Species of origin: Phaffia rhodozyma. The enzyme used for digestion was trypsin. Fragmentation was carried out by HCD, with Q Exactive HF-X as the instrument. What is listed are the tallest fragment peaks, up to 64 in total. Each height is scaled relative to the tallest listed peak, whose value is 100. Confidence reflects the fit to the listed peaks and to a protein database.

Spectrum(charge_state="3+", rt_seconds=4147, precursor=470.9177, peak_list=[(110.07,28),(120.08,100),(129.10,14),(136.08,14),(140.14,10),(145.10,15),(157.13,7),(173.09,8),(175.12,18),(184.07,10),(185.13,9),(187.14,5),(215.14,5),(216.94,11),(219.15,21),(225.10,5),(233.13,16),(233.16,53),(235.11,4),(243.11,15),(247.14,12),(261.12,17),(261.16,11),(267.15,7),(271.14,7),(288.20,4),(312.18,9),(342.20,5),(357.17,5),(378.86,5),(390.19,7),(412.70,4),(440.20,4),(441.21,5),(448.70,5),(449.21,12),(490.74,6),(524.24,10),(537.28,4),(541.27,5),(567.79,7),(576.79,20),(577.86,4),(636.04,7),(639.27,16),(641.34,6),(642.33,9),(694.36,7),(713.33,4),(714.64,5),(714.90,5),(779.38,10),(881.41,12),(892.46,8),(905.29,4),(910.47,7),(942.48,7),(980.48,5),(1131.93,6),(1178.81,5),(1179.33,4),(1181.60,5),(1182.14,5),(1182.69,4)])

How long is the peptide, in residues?
It contains 11 residues.

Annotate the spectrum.
- F immonium, 120.08
- y1, 175.12
- a2, 219.15
- b2, 247.14
- y6^2, 441.21
- y7^2, 490.74
- y4, 524.24
- y5, 639.27
- y6, 881.41
- y7, 980.48

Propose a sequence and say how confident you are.
VFLAVK(+114.04)DSFDR
Probability: 0.99